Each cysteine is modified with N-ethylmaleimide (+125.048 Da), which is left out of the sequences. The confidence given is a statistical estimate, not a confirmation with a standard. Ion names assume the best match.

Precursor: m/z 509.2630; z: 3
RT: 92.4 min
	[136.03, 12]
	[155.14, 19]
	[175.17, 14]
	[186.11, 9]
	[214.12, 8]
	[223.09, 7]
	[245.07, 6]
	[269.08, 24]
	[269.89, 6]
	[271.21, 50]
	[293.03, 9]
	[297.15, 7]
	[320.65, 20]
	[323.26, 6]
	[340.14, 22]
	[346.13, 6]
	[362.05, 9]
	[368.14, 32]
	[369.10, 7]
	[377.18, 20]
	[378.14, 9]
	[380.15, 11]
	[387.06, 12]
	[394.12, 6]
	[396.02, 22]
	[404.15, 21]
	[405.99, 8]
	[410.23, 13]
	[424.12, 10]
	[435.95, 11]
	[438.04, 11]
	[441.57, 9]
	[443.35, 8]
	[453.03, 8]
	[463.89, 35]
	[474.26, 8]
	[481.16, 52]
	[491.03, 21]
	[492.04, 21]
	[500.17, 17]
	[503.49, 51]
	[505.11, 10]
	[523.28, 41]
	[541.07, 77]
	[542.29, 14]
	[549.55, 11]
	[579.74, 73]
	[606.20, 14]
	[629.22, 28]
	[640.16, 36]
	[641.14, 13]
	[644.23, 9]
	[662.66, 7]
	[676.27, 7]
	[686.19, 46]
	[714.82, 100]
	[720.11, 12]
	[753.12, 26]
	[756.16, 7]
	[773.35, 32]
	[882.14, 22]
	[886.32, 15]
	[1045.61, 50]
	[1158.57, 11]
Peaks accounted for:
- 136.03: imm. Y
- 155.14: b2
- 175.17: y1
- 269.08: b3
- 271.21: y4^2
- 320.65: y5^2
- 340.14: a4
- 368.14: b4
- 369.10: b4 13C
- 377.18: y6^2
- 404.15: y3
- 441.57: y7^2
- 481.16: b5
- 503.49: parent-18^3
- 523.28: y8^2
- 541.07: y4
- 579.74: y9^2
- 629.22: y10^2
- 640.16: y5
- 641.14: y5 13C
- 644.23: b6
- 676.27: b12^2
- 686.19: y11^2
- 714.82: y12^2
- 773.35: b7
- 886.32: b8
- 1045.61: y8
- 1158.57: y9
What it could be:
1) PGNVIYELVHNDR - confident
Mods: none
Precursor error: -0.9 ppm
Share of listed intensity explained: 68%
Bonds covered: 11 of 12
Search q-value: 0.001
Residues whose order the peaks leave open: N11-D12

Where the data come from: The peptides result from digestion with trypsin. Tandem mass spectra were obtained on Orbitrap Fusion Lumos by means of HCD fragmentation. Fragment tolerance: 0.5 m/z.